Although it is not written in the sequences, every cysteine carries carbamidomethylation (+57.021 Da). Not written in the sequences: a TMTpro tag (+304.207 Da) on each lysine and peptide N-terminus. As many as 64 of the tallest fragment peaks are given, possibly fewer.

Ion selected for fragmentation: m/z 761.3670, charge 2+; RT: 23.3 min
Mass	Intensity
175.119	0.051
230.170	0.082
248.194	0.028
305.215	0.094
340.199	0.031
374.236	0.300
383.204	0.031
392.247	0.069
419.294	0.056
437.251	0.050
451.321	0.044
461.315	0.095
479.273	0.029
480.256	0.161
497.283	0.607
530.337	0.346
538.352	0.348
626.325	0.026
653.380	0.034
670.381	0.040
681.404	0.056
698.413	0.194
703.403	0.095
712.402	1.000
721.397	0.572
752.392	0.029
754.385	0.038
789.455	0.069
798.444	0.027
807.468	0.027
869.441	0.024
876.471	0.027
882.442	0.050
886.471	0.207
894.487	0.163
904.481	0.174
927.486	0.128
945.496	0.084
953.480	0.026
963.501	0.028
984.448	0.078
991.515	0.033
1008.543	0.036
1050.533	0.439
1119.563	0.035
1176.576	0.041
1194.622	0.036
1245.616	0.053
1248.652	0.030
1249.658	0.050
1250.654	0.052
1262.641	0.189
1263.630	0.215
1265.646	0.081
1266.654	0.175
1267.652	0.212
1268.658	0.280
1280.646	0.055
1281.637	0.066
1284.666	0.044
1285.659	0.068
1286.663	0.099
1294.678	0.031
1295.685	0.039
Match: S(ph)PAQQEPPQR
How sure: 90%
Competing matches: none
Chemical formula: C55[13C]7H102N17[15N]2O23P; Error: -7.5 ppm; Matched intensity: 23%; Bond coverage: 7 of 9; Protein: AF4/FMR2 family member 1 (AFF1, P51825); Species: Homo sapiens; Precursor neutral mass: 1520.719 Da; Residues whose order the peaks leave open: P7-Q9
Assignments:
y1 175.119
y4 497.283
y5 626.325
y6 754.385
y7 882.442
y8 953.480
y9 1050.533
y3-NH3 383.204
y4-H2O 479.273
y4-NH3 480.256
b4-H3PO4 670.381
b5-H3PO4 798.444
b6-H3PO4 927.486
b9-H3PO4 1249.658
tag ion 305.215
b9-H3PO4 M+1 1250.654

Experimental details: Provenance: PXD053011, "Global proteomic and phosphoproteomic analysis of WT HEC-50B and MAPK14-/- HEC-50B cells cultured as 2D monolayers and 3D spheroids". The biological material was derived from Homo sapiens. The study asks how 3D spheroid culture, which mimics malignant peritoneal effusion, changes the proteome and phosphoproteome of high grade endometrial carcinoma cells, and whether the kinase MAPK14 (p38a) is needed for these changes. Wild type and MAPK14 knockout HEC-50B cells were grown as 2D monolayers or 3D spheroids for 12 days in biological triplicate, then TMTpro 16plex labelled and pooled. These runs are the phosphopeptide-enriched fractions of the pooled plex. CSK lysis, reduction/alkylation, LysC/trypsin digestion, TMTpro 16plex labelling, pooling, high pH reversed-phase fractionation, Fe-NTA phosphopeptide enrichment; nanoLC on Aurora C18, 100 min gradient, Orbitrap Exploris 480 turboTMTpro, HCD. Conditions of this sample: strain: HEC-50B; material: cells; time: 12 days culture; extract: phosphopeptides (Fe-NTA enrichment); mixed conditions: wild type and MAPK14 knockout, 2D monolayer and 3D spheroid; fraction: 3. Digestion of the proteins employed trypsin. MS instrument: Orbitrap Exploris 480 | fragmentation: HCD.